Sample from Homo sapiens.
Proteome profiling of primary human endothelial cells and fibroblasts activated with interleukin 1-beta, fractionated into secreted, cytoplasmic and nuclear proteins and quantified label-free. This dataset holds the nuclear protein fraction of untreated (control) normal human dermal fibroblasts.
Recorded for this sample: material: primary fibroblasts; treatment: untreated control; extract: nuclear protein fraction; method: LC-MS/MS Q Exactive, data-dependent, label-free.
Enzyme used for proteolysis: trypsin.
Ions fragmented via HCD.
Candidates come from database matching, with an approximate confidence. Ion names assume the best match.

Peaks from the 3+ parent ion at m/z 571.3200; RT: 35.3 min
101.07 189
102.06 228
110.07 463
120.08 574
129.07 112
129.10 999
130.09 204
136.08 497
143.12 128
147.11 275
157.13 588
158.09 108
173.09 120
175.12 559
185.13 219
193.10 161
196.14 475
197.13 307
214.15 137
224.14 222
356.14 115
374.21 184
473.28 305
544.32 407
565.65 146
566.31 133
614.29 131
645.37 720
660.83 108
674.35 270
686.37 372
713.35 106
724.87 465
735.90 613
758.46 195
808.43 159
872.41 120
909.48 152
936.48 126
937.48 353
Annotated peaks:
175.12  y1 +R
374.21  y3 +QA
473.28  y4 +V
544.32  y5 +A
645.37  y6 +T
758.46  y7 +I
686.37  y12++
735.90  y13++ +V
158.09  y1-NH3
224.14  b2-H2O
808.43  b7-NH3
937.48  b8-NH3
101.07  a1
214.15  a2
173.09  internal TA
102.06  imm E
Sequence: QLVAREQEITAVQAR 99%
Theoretical neutral mass: 1710.9377 Da
Source protein: Ribosome-binding protein 1 (RRBP1, Q9P2E9)
Position in protein: 747-761
Measured neutral mass: 1710.938 Da